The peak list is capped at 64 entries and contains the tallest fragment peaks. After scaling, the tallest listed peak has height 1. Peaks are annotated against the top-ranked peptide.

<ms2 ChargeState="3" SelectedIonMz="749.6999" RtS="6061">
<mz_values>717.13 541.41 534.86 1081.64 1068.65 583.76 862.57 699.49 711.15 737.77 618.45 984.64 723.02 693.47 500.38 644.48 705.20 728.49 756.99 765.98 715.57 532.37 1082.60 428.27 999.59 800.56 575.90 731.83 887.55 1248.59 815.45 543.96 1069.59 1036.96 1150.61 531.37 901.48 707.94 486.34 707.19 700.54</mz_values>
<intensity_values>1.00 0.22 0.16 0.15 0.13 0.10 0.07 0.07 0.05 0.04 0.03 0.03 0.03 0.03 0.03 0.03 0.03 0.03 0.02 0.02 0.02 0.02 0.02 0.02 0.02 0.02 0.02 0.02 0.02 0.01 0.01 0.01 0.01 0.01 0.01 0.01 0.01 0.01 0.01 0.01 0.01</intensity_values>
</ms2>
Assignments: 699.49 y7; 887.55 y9 +ST; 984.64 y10 +P; 1081.64 y11 +P; 541.41 y11(2+); 693.47 y13(2+) +HS(+79.97); 618.45 b4; 862.57 b6 +PF; 500.38 b7(2+) +H; 644.48 y13-H3PO4(2+); 1068.65 b8-H3PO4; 534.86 b8-H3PO4(2+); 583.76 b8(2+) or b9-H3PO4(2+); 717.13 p-H3PO4(3+); 700.54 y7+i; 1069.59 b8-H3PO4+i; 1082.60 y11+i
Rank 1: (+229.16)-AMVSPFHS(+79.97)PPSTPSSPGVR (99%)
Mods: a TMT 6/10/11-plex tag on the N-terminus and phosphorylation on S8
Chemical formula: C93[13C]4H153N25[15N]O31PS
Calculated monoisotopic mass: 2246.0758 Da
Protein: CapZ-interacting protein (RCSD1, Q6JBY9)
Protein positions: 113-131
Stretches of unproven order: A1-S4, P5-F6, S11-T12, P13-R19

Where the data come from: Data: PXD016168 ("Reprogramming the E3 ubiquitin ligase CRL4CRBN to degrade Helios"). Organism of origin: Homo sapiens. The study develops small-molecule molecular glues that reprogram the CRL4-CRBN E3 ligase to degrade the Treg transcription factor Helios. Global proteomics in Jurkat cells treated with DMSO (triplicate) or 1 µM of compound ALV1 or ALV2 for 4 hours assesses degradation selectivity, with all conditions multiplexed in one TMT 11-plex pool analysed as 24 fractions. Sample details: run type: fraction series; strain: Jurkat; material: cells; health: T-cell acute lymphoblastic leukemia cell line; time: 4 hours; tmt channels: vehicle (DMSO) x3, ALV1 1 µM, ALV2 1 µM; fraction: 13. The protease here was trypsin. Fragmentation was carried out by CID, with Orbitrap Fusion Lumos as the instrument. MS2 resolution: low (0.5 m/z tolerance).